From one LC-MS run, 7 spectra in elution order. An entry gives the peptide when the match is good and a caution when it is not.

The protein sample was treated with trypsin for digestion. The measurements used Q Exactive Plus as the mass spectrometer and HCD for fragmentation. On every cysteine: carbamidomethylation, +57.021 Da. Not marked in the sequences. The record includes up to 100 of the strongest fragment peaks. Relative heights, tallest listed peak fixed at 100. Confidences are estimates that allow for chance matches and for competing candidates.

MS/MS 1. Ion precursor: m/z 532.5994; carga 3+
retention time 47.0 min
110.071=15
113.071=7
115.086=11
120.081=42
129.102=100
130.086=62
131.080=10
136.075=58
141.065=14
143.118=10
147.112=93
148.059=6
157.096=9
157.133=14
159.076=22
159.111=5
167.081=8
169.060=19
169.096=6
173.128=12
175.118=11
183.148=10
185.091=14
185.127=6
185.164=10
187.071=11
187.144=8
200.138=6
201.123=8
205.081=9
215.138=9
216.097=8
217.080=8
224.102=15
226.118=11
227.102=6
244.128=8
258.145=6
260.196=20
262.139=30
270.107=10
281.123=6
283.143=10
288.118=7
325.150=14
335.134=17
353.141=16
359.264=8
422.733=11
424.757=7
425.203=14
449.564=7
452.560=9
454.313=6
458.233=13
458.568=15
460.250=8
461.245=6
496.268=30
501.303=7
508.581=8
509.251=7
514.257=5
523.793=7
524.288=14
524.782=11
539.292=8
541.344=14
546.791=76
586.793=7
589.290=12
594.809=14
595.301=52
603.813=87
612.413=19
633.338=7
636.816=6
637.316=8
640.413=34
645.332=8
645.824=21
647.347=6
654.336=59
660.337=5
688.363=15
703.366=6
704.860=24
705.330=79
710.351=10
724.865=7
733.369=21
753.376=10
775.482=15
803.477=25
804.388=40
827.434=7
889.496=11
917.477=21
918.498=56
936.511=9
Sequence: EGTTNTFRVERVGE selected as M+1
ID confidence: almost certain
Alternatives: -
Molecular formula: C66H107N21O25
Bonds covered: 12 of 13
Residues whose order the peaks leave open: R11-V12
Marked peaks:
m/z 120.081: F immonium
m/z 148.059: y1+
m/z 159.076: a2+
m/z 169.060: b2-H2O+
m/z 187.071: b2+
m/z 205.081: y2+
m/z 270.107: b3-H2O+
m/z 288.118: b3+
m/z 422.733: y7++
m/z 460.250: y4+
m/z 496.268: y8++
m/z 546.791: y9++
m/z 589.290: y5+
m/z 594.809: y10-H2O++
m/z 595.301: y10-NH3++
m/z 603.813: y10++
m/z 637.316: b11-H2O++
m/z 645.332: y11-H2O++
m/z 645.824: y11-NH3++
m/z 654.336: y11++
m/z 688.363: y6+
m/z 704.860: y12++
m/z 733.369: y13++
m/z 827.434: y7-NH3+

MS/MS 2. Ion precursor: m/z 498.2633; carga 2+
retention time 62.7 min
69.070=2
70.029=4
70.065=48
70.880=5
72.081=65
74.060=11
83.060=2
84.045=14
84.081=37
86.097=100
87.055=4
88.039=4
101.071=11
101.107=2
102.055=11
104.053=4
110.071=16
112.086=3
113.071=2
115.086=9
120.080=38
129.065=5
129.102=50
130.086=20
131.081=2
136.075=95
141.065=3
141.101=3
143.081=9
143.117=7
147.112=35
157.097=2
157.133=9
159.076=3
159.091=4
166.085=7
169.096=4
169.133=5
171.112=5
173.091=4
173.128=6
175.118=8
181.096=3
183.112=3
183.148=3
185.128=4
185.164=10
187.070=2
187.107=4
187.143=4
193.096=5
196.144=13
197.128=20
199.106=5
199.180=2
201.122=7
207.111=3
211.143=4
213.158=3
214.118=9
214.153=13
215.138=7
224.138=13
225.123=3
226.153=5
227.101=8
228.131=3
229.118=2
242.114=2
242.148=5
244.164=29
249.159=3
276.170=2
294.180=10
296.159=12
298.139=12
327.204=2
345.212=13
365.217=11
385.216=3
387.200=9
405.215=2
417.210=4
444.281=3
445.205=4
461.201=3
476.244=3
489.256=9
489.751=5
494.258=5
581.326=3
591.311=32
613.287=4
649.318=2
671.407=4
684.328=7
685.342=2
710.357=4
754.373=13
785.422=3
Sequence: not identified

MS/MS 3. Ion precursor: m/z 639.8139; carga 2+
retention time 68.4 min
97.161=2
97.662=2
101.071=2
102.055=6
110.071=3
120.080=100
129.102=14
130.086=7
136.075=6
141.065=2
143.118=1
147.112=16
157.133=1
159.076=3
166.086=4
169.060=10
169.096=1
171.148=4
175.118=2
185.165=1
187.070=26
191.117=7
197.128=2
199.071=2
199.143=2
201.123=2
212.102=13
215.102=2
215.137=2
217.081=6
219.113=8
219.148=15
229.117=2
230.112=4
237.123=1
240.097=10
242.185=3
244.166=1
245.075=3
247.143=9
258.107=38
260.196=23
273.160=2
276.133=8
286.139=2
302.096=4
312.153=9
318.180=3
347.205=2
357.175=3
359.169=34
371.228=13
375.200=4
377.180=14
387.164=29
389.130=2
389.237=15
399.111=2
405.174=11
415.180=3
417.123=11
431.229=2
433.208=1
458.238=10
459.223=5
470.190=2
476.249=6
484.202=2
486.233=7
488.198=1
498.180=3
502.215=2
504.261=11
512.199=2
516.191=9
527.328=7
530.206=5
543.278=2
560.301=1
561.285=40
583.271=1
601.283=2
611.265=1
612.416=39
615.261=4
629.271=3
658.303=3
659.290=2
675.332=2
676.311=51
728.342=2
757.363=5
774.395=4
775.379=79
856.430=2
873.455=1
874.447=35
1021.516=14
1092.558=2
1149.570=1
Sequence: EGAFVVN[Deamidated]GN[Deamidated]EIK
ID confidence: almost certain
Alternatives: -
Molecular formula: C56H87N13O21
Bonds covered: 11 of 11
Residues whose order the peaks leave open: none
Marked peaks:
m/z 102.055: a1+
m/z 120.080: F immonium
m/z 129.102: y1-H2O+
m/z 130.086: y1-NH3+
m/z 147.112: y1+
m/z 159.076: a2+
m/z 169.060: b2-H2O+
m/z 171.148: int. VV-CO
m/z 187.070: b2+
m/z 191.117: int. AF-CO
m/z 199.143: int. VV
m/z 215.102: int. VN[Deamidated]
m/z 217.081: int. N[Deamidated]E-CO
m/z 219.113: int. AF
m/z 219.148: int. FV-CO
m/z 230.112: a3+
m/z 240.097: b3-H2O+
m/z 242.185: y2-H2O+
m/z 245.075: int. N[Deamidated]E
m/z 247.143: int. FV
m/z 258.107: b3+
m/z 260.196: y2+
m/z 276.133: int. GAF
m/z 302.096: int. GN[Deamidated]E
m/z 318.180: int. AFV
m/z 371.228: y3-H2O+
m/z 375.200: int. GAFV
m/z 377.180: a4+
m/z 387.164: b4-H2O+
m/z 389.237: y3+
m/z 405.174: b4+
m/z 415.180: int. GN[Deamidated]EI
m/z 417.123: int. N[Deamidated]GN[Deamidated]E
m/z 486.233: b5-H2O+
m/z 504.261: y4+
m/z 543.278: y5-H2O+
m/z 561.285: y5+
m/z 658.303: y6-H2O+
m/z 659.290: y6-NH3+
m/z 676.311: y6+
m/z 757.363: y7-H2O+
m/z 775.379: y7+
m/z 856.430: y8-H2O+
m/z 874.447: y8+
m/z 1021.516: y9+
m/z 1092.558: y10+
m/z 1149.570: y11+

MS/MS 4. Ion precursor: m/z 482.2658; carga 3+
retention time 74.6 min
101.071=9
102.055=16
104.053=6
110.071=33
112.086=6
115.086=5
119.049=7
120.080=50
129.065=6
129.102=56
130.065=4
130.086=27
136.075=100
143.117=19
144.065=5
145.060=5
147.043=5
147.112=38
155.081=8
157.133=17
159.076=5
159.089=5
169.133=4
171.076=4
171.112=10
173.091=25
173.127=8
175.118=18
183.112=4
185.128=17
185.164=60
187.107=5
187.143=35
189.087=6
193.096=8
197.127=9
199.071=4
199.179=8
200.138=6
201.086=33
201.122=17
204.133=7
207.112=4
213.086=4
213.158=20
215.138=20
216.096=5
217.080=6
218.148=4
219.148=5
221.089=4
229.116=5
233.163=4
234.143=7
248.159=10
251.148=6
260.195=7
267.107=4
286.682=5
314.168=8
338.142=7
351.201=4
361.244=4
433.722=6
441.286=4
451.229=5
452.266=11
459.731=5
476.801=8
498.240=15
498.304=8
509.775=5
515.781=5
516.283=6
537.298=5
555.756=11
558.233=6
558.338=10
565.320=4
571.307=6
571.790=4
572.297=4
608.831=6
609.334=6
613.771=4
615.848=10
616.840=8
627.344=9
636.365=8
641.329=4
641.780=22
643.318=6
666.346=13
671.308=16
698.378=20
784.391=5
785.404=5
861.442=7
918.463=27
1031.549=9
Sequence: VLAELGYAEHITK selected as M+1
ID confidence: almost certain
Alternatives: -
Molecular formula: C66H106N16O20
Bonds covered: 10 of 12
Residues whose order the peaks leave open: V1-L2, A3-E4
Marked peaks:
m/z 102.055: E immonium
m/z 110.071: H immonium
m/z 129.102: y1-H2O+
m/z 130.086: y1-NH3+
m/z 136.075: Y immonium
m/z 147.112: y1+
m/z 185.164: a2+
m/z 213.158: b2+
m/z 248.159: y2+
m/z 314.168: int. LAE
m/z 338.142: int. AEH
m/z 361.244: y3+
m/z 451.229: y8-NH3++
m/z 459.731: y8++
m/z 498.304: y4+
m/z 516.283: y9++
m/z 571.790: y10-H2O++
m/z 572.297: y10-H2O++ iso1
m/z 609.334: y5-H2O+
m/z 627.344: y5+
m/z 698.378: y6+
m/z 861.442: y7+
m/z 918.463: y8+
m/z 1031.549: y9+

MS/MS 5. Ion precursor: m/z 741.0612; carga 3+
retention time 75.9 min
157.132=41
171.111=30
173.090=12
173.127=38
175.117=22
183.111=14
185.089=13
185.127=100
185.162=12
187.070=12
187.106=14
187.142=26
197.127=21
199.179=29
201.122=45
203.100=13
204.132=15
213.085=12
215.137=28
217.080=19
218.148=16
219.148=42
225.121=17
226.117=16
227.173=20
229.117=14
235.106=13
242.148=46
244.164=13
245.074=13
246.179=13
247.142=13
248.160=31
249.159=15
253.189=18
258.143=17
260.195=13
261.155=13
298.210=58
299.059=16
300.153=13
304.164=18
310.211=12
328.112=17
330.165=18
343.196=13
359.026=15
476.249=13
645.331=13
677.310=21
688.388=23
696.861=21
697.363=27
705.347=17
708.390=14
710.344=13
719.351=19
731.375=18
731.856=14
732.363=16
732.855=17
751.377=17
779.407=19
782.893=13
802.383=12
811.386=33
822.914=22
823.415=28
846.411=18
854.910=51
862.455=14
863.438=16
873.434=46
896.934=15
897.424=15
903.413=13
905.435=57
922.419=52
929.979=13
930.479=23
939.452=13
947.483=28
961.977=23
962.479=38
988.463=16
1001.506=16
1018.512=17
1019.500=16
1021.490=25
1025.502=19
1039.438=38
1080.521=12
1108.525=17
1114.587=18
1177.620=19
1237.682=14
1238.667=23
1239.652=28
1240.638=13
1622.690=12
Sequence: IAILTSGGDSQGM[Oxidation]NTAIRAVTK selected as M+1
ID confidence: highly likely
Alternatives: -
Molecular formula: C92H162N28O33S
Bonds covered: 9 of 21
Residues whose order the peaks leave open: I1-A2, G8-D9, S10-Q11, G12-V20, T21-K22
Marked peaks:
m/z 157.132: a2+
m/z 185.127: b2+
m/z 201.122: y4-NH3++
m/z 248.160: y2+
m/z 298.210: b3+
m/z 696.861: y13++
m/z 697.363: y13++ iso1
m/z 782.893: y15++
m/z 802.383: y16-H2O++
m/z 811.386: y16++
m/z 822.914: y17-CH4SO++
m/z 823.415: y17-CH4SO++ iso1
m/z 846.411: y17-NH3++
m/z 854.910: y17++
m/z 873.434: y18-CH4SO++
m/z 896.934: y18-NH3++
m/z 905.435: y18++
m/z 929.979: y19-CH4SO++
m/z 930.479: y19-CH4SO++ iso1
m/z 961.977: y19++
m/z 962.479: y19++ iso1
m/z 1018.512: y20++
m/z 1025.502: b11-H2O+
m/z 1177.620: y11+

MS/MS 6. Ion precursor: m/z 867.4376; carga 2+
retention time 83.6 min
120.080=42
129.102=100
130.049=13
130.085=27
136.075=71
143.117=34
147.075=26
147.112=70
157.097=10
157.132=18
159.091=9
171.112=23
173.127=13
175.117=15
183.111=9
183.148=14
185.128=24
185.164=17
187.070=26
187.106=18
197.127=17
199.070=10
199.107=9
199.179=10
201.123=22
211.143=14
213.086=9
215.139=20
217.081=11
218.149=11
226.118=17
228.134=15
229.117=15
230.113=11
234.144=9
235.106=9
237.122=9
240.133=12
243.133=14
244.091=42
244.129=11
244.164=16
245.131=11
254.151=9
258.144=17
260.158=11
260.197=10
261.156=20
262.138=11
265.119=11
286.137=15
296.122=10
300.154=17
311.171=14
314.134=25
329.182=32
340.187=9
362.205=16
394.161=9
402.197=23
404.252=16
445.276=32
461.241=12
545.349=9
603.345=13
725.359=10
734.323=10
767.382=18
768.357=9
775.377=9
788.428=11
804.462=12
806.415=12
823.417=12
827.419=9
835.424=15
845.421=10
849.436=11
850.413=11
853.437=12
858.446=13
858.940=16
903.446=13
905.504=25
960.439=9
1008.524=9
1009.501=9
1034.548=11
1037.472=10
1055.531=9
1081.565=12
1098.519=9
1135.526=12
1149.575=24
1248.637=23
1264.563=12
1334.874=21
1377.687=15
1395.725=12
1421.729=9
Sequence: GEGIQ[Deamidated]VDEPTYVAINK
ID confidence: more likely than not
Alternatives: GEGIQVDEPTYVAINK selected as M+1 (less likely)
The extra dalton could be deamidation or an isotope peak.
Marked peaks, assuming the first:
m/z 129.102: y1-H2O+
m/z 130.085: y1-NH3+
m/z 136.075: Y immonium
m/z 147.112: y1+
m/z 187.070: b2+
m/z 244.091: b3+
m/z 244.129: y2-NH3+
m/z 261.156: y2+
m/z 300.154: int. EGI
m/z 445.276: y4+
m/z 461.241: int. PTYV
m/z 905.504: y8+
m/z 1034.548: y9+
m/z 1149.575: y10+
m/z 1248.637: y11+
m/z 1377.687: y12+

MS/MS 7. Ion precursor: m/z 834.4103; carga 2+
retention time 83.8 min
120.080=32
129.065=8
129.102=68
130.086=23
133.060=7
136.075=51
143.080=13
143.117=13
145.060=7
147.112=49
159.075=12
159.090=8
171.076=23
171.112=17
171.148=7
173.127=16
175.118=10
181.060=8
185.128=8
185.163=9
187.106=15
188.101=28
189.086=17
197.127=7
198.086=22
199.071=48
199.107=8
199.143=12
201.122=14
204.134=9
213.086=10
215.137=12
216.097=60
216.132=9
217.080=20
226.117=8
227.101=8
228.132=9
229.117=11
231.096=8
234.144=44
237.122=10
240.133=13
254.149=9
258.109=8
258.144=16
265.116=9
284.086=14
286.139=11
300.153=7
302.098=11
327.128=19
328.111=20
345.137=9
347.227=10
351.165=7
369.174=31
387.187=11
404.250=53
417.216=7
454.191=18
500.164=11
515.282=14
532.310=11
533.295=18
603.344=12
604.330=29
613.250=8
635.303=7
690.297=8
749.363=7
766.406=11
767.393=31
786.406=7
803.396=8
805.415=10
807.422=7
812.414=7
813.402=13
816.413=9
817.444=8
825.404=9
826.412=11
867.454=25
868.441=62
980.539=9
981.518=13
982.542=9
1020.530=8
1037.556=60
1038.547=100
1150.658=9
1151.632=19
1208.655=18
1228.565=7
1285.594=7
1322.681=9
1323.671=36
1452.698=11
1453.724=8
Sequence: NTEDGIGLTYAQ[Deamidated]GLSK
ID confidence: highly likely
Alternatives: -
Molecular formula: C71H114N18O28
Bonds covered: 14 of 15
Residues whose order the peaks leave open: N1-T2
Marked peaks:
m/z 129.102: y1-H2O+
m/z 130.086: y1-NH3+
m/z 136.075: Y immonium
m/z 143.117: int. GI-CO
m/z 147.112: y1+
m/z 171.112: int. GI
m/z 173.127: int. LS-CO
m/z 188.101: a2+
m/z 197.127: int. LT-H2O
m/z 198.086: b2-H2O+
m/z 199.071: b2-NH3+
m/z 201.122: int. LS
m/z 213.086: int. TE-H2O
m/z 215.137: int. LT
m/z 216.097: b2+
m/z 216.132: y2-H2O+
m/z 228.132: int. GIG
m/z 231.096: int. TE
m/z 234.144: y2+
m/z 237.122: int. TY-CO
m/z 240.133: int. GLS-H2O
m/z 258.109: int. AQ[Deamidated]G
m/z 258.144: int. GLS
m/z 265.116: int. TY
m/z 284.086: int. EDG-H2O
m/z 286.139: int. DGI
m/z 300.153: int. Q[Deamidated]GL
m/z 302.098: int. EDG
m/z 327.128: b3-H2O+
m/z 328.111: b3-NH3+
m/z 345.137: b3+
m/z 347.227: y3+
m/z 387.187: int. Q[Deamidated]GLS
m/z 404.250: y4+
m/z 500.164: b5-NH3+
m/z 515.282: y5-H2O+
m/z 533.295: y5+
m/z 604.330: y6+
m/z 613.250: b6-NH3+
m/z 767.393: y7+
m/z 825.404: p-H2O++
m/z 868.441: y8+
m/z 981.518: y9+
m/z 1020.530: y10-H2O+
m/z 1038.547: y10+
m/z 1151.632: y11+
m/z 1208.655: y12+
m/z 1323.671: y13+
m/z 1452.698: y14+